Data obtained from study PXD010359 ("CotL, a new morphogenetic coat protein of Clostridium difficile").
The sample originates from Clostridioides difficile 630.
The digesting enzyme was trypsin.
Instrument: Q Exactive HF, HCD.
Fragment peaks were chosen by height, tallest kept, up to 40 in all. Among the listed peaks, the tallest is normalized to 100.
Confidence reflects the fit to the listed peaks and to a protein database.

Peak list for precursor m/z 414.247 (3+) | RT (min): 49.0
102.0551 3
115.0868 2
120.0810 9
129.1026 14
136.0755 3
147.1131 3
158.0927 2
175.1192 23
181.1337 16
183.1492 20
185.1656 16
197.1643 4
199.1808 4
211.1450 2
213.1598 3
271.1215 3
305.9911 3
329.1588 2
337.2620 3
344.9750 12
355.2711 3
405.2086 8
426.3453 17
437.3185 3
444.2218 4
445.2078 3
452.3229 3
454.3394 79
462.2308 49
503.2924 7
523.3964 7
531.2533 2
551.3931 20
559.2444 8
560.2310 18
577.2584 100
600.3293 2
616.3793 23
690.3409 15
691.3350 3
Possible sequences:
1) KILVPIDGTER	99%
Modified residues: none
Elemental formula: C55H97N15O17
Monoisotopic mass: 1239.7187 Da
Intensity explained: 77%
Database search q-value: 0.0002
Protein match: Universal stress protein A (UspA) (CD630_08120, Q18A09)
Position in protein: 5-15
Residues the ladder does not order: K1-L3, T9-E10
Fragment ions:
175.1192 y1
405.2086 y3
462.2308 y4
577.2584 y5
690.3409 y6
355.2711 b3
454.3394 b4
551.3931 b5
158.0927 y1-NH3
444.2218 y4-H2O
445.2078 y4-NH3
559.2444 y5-H2O
560.2310 y5-NH3
337.2620 b3-H2O
426.3453 a4
523.3964 a5
183.1492 internal-PI-CO
185.1656 internal-LV-CO
211.1450 internal-PI
213.1598 internal-LV
102.0551 E immonium